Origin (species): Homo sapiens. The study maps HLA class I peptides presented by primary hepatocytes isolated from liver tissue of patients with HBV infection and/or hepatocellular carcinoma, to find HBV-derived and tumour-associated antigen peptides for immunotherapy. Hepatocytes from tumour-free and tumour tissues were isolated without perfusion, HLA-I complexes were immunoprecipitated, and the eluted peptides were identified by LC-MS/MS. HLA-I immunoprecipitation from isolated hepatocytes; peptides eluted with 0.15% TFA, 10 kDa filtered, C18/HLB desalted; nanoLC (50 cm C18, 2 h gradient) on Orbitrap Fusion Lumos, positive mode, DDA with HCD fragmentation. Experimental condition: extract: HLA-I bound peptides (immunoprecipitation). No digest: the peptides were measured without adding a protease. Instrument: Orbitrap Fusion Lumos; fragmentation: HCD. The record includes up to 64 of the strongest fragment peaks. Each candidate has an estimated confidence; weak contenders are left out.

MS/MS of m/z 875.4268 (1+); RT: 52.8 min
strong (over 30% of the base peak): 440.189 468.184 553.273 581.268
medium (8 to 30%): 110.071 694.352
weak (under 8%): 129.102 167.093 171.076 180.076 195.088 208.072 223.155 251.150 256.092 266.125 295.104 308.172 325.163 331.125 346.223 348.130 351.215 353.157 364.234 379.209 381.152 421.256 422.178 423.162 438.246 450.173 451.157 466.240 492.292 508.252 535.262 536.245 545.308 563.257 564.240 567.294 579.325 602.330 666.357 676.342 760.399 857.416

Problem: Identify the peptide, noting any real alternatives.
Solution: DSAGHILY
Probability correct: 99%

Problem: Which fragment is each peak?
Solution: 110.071 = immonium H; 167.093 = int(GH-CO); 195.088 = int(GH); 223.155 = int(HI-CO); 251.150 = int(HI); 266.125 = int(AGH); 308.172 = int(GHI); 331.125 = b4; 353.157 = int(SAGH); 364.234 = int(HIL); 379.209 = int(AGHI); 421.256 = int(GHIL); 440.189 = a5; 450.173 = b5-H2O; 468.184 = b5; 545.308 = y4; 553.273 = a6; 563.257 = b6-H2O; 581.268 = b6; 602.330 = y5; 666.357 = a7; 676.342 = b7-H2O; 694.352 = b7; 760.399 = y7; 857.416 = prec-H2O